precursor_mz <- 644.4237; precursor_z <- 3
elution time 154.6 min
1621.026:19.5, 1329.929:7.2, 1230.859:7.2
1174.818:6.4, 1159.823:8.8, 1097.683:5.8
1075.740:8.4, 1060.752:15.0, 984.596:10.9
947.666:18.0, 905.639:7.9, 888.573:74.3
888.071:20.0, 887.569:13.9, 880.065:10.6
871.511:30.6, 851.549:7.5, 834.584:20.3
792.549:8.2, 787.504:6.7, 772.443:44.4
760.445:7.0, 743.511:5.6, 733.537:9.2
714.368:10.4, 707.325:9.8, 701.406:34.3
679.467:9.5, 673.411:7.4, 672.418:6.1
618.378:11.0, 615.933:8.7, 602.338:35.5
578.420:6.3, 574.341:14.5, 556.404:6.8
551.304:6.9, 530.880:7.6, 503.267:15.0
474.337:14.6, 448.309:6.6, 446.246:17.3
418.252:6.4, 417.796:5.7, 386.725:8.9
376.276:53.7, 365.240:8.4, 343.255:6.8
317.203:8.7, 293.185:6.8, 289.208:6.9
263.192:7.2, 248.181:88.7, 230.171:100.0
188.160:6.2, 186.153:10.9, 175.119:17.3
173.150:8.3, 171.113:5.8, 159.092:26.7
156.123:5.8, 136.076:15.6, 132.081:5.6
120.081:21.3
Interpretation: [+229.1629]-SEGVVAVLLTK[+229.1629]K[+229.1629] 99%
Modified residues: a TMT 6/10/11-plex tag on the N-terminus, a TMT 6/10/11-plex tag on K11 and a TMT 6/10/11-plex tag on K12
Chemical formula: C80[13C]12H162N17[15N]3O23
Calculated monoisotopic mass: 1930.2435 Da
Share of listed intensity explained: 50%
Bonds covered: 11 of 11
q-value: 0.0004
Source protein: Fatty acid synthase (FASN, P49327)
Position in protein: 225-236
Taxon: Homo sapiens
Explained peaks: 376.28 is y1; 733.54 is y2; 834.58 is y3; 417.80 is y3++; 947.67 is y4; 474.34 is y4++; 1060.75 is y5; 530.88 is y5++; 1159.82 is y6; 1230.86 is y7; 615.93 is y7++; 1329.93 is y8; 743.51 is y10++; 317.20 is b1; 446.25 is b2; 503.27 is b3; 602.34 is b4; 701.41 is b5; 772.44 is b6; 871.51 is b7; 984.60 is b8; 1097.68 is b9; 289.21 is a1; 418.25 is a2; 574.34 is a4; 673.41 is a5; 230.17 is intact tag

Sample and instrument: This one is from Homo sapiens. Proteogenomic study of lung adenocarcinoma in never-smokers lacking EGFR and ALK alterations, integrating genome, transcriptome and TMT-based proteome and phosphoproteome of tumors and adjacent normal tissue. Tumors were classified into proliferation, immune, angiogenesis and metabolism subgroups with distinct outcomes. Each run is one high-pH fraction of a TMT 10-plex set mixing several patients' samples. Conditions of this sample: material: lung tissue; clinical group: never-smoker lung adenocarcinoma without EGFR or ALK alteration; extract: tryptic peptides, high-pH reversed-phase fraction, global proteome; fraction: 2. Cleaved with trypsin. Instrument and fragmentation method: Q Exactive, HCD.